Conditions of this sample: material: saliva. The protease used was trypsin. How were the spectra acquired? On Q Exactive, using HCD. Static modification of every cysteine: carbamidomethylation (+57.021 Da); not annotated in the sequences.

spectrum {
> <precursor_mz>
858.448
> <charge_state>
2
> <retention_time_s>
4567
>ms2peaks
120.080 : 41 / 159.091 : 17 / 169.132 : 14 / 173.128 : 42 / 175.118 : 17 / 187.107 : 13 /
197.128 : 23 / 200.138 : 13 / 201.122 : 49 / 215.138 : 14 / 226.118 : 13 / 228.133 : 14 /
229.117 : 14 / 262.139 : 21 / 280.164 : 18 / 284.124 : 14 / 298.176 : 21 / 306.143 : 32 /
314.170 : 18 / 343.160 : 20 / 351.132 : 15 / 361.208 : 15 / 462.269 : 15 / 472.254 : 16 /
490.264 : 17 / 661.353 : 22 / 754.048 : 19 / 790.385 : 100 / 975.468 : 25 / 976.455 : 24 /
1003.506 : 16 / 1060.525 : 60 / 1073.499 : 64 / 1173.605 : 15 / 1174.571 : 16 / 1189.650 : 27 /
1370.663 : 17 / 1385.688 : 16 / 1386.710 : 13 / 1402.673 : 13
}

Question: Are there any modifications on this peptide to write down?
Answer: No modifications to list.

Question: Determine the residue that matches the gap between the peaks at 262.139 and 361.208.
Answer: With a residue mass of 99.068, valine (V) matches the gap of 99.069.

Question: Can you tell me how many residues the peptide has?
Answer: The peptide is 16 residues long.

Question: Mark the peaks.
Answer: a2 = 173.128; b2 = 201.122; y2 = 262.139; int. VVD = 314.170; int. LDN = 343.160; y3 = 361.208; y6 = 661.353; y9 = 1003.506; y10 = 1060.525; y11 = 1173.605; y13 = 1402.673

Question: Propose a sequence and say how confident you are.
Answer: SLLDNLGNDLSNVVDK
Estimated confidence: 99%

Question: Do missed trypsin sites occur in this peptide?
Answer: Missed sites: 0.

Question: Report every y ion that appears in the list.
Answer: y2, y3, y6, y9, y10, y11 and y13.

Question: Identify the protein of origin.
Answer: BPI fold-containing family A member 2 (BPIFA2, Q96DR5), residues 20 to 35.

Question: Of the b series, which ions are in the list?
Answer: b2.